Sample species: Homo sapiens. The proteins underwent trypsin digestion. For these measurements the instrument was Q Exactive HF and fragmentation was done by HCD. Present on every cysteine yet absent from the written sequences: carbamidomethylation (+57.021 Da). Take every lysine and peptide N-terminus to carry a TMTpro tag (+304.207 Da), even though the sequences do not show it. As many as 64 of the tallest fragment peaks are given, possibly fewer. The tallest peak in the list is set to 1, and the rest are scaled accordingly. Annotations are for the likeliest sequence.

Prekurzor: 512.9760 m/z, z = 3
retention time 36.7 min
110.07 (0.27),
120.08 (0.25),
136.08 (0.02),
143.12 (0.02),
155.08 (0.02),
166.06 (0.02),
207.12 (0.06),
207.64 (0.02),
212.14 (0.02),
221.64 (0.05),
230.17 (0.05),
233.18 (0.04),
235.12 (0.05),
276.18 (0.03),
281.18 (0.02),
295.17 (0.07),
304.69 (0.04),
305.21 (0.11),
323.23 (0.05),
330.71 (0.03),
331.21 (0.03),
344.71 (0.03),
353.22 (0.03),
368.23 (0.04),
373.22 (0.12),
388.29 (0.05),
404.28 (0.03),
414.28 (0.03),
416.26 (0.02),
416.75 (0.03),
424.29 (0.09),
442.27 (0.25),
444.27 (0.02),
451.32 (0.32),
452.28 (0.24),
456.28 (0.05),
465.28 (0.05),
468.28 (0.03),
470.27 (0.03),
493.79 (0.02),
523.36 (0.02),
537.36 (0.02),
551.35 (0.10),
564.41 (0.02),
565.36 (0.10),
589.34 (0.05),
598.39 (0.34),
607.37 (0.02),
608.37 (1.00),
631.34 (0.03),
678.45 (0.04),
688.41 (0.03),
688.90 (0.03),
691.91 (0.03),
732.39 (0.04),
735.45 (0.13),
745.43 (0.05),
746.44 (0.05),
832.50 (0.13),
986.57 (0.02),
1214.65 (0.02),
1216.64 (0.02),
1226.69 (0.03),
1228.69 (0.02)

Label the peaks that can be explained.
imm(H) = 110.07; imm(F) = 120.08; GP internal = 155.08; PH-CO internal = 207.12; PH internal = 235.12; intact tag = 305.21; y3(2+) = 368.23; y4(2+) = 416.75; a1 = 424.29; y1 = 451.32; b1 = 452.28; y5(2+) = 465.28; b6(2+) = 470.27; y6(2+) = 493.79; a2 = 523.36; b2 = 551.35; y2 = 598.39; b3 = 608.37; y3 = 735.45; y4 = 832.50; y6 = 986.57

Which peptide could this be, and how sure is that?
FVGPPHFK
ID confidence: fairly high, 90%

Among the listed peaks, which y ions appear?
y1, y2, y3, y4, y5 and y6.

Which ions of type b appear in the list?
b1, b2, b3 and b6.